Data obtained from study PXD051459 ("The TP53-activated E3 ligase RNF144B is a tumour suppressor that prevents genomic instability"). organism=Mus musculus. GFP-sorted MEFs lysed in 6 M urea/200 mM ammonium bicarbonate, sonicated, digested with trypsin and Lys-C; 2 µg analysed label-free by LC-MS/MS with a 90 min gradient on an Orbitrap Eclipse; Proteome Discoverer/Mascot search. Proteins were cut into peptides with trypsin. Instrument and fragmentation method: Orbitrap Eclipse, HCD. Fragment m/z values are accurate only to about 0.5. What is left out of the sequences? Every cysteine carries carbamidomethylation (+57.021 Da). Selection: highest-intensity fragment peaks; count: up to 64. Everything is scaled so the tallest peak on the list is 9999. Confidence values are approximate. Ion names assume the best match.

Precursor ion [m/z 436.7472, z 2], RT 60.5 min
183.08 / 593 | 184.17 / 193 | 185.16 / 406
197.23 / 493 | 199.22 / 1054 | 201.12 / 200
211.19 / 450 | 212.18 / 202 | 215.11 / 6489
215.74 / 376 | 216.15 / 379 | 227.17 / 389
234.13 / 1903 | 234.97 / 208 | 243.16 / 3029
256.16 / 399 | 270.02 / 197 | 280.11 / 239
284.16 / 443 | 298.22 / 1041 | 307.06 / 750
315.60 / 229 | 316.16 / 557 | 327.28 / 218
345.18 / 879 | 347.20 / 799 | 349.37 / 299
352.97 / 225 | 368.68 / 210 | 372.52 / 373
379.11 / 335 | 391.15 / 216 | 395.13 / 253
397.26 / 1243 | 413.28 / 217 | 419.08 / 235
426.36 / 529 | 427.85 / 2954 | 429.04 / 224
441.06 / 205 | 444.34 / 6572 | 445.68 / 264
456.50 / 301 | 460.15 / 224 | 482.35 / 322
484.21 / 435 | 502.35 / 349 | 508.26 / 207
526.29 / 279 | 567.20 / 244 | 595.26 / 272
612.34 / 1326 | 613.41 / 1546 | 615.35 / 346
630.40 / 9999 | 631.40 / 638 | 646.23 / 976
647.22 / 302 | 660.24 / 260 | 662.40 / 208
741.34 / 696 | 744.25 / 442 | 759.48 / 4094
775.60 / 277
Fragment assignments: a2 = 215.11; y2 = 234.13; b2 = 243.16; y3 = 347.20; y4-18 = 426.36; parent-18^2 = 427.85; y4 = 444.34; b4-18 = 508.26; b4 = 526.29; y5-18 = 612.34; y5-17 = 613.41; y5 = 630.40; y5 13C = 631.40; y6 = 759.48
Possible identities:
* LEWPLSK	near certain
Formula: C42H65N9O11 | Precursor error: -0.6 ppm | Matched intensity: 67% | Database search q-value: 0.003 | Source protein: Glyoxalase domain-containing protein 4 (Glod4, Q9CPV4) | Position in protein: 103-109 | Taxon: Mus musculus | Neutral mass: 871.480 Da | Residues the ladder does not order: S6-K7